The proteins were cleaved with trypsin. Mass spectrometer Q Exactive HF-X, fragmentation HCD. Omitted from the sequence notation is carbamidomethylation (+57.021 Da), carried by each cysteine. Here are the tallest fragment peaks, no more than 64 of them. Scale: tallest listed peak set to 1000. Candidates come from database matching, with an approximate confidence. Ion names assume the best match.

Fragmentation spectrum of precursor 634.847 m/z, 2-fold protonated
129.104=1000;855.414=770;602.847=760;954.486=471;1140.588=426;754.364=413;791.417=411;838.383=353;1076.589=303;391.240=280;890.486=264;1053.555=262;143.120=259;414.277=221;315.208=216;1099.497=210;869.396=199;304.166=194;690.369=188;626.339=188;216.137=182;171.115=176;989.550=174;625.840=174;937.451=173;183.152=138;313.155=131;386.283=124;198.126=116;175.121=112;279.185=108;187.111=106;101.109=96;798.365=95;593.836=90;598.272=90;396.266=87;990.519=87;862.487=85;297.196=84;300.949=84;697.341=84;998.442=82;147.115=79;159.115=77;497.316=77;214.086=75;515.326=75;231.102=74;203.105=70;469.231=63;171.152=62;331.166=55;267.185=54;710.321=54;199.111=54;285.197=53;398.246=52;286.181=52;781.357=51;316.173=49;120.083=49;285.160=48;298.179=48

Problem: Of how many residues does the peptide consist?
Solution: Residues: 11.

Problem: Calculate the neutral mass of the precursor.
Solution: 1267.679 Da, i.e. (m/z − 1.00728) × 2.

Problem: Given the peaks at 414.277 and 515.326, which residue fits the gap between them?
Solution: The gap equals 101.049 and corresponds to threonine (T), which has a residue mass of 101.048.

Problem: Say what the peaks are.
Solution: 175.121 y1; 469.231 y3; 598.272 y4; 697.341 y5; 754.364 y6; 855.414 y7; 954.486 y8; 1053.555 y9; 1140.588 y10; 216.137 b2; 315.208 b3; 414.277 b4; 515.326 b5; 690.369 y6-CH4SO; 791.417 y7-CH4SO; 838.383 y7-NH3; 890.486 y8-CH4SO; 937.451 y8-NH3; 989.550 y9-CH4SO; 1076.589 y10-CH4SO; 198.126 b2-H2O; 199.111 b2-NH3; 297.196 b3-H2O; 298.179 b3-NH3; 396.266 b4-H2O; 497.316 b5-H2O; 101.109 a1; 386.283 a4; 602.847 precursor-CH4SO²⁺; 625.840 precursor-H2O²⁺; 626.339 precursor-NH3²⁺; 159.115 internal SV-CO; 187.111 internal SV; 286.181 internal SVV; 120.083 immonium F

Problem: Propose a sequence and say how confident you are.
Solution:
1. KSVVTGVEM[Oxidation]FR (confidence 99%)

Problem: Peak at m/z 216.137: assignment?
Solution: The peak at m/z 216.137 comes from b2, that is, the first 2 residues (KS), charge 1+.

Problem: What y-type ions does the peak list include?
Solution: y1, y3, y4, y5, y6, y7, y8, y9 and y10.